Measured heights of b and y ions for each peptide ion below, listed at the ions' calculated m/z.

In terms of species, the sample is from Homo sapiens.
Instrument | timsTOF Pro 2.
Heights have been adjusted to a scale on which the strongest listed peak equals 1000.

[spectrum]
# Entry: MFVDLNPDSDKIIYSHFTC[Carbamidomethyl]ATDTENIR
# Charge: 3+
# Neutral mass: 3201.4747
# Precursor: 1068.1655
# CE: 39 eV
m/z=279.116 | rel=742 | ann=b2;
m/z=493.212 | rel=677 | ann=b4;
m/z=606.296 | rel=661 | ann=b5;
m/z=632.336 | rel=500 | ann=y5;
m/z=720.339 | rel=339 | ann=b6;
m/z=817.391 | rel=581 | ann=b7;
m/z=848.411 | rel=194 | ann=y7;
m/z=938.451 | rel=581 | ann=b16++;
m/z=1011.985 | rel=1000 | ann=b17++;
m/z=1062.509 | rel=548 | ann=b18++;
m/z=1180.526 | rel=194 | ann=y10;
m/z=1242.079 | rel=161 | ann=y21++;
m/z=1299.100 | rel=774 | ann=y22++;
m/z=1327.595 | rel=177 | ann=y11;
m/z=1355.642 | rel=355 | ann=y23++;
m/z=1375.656 | rel=339 | ann=b12;
m/z=1462.690 | rel=403 | ann=y25++;
m/z=1488.740 | rel=468 | ann=b13;
m/z=1551.686 | rel=161 | ann=y13

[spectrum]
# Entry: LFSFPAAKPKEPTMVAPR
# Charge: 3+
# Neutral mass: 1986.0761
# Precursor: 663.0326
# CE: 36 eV
m/z=261.160 | rel=337 | ann=b2;
m/z=343.209 | rel=590 | ann=y3;
m/z=348.192 | rel=518 | ann=b3;
m/z=442.277 | rel=277 | ann=y4;
m/z=514.781 | rel=542 | ann=y9++;
m/z=563.308 | rel=1000 | ann=y10++;
m/z=573.318 | rel=434 | ann=y5;
m/z=627.355 | rel=446 | ann=y11++;
m/z=662.874 | rel=506 | ann=y12++;
m/z=674.365 | rel=133 | ann=y6;
m/z=698.392 | rel=253 | ann=y13++;
m/z=746.919 | rel=699 | ann=y14++;
m/z=771.418 | rel=554 | ann=y7;
m/z=863.969 | rel=349 | ann=y16++;
m/z=900.461 | rel=518 | ann=y8;
m/z=937.503 | rel=470 | ann=y17++;
m/z=1125.609 | rel=289 | ann=y10;
m/z=1253.703 | rel=470 | ann=y11;
m/z=1324.741 | rel=120 | ann=y12;
m/z=1395.778 | rel=301 | ann=y13

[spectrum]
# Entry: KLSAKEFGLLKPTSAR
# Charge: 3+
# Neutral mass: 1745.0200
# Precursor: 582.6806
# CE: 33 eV
m/z=330.195 | rel=1000 | ann=y6++;
m/z=333.188 | rel=181 | ann=y3;
m/z=400.255 | rel=292 | ann=b4;
m/z=434.236 | rel=139 | ann=y4;
m/z=471.790 | rel=417 | ann=y9++;
m/z=531.289 | rel=875 | ann=y5;
m/z=772.468 | rel=292 | ann=y7;
m/z=885.552 | rel=292 | ann=y8;
m/z=942.573 | rel=306 | ann=y9;
m/z=1089.641 | rel=333 | ann=y10;
m/z=1218.684 | rel=347 | ann=y11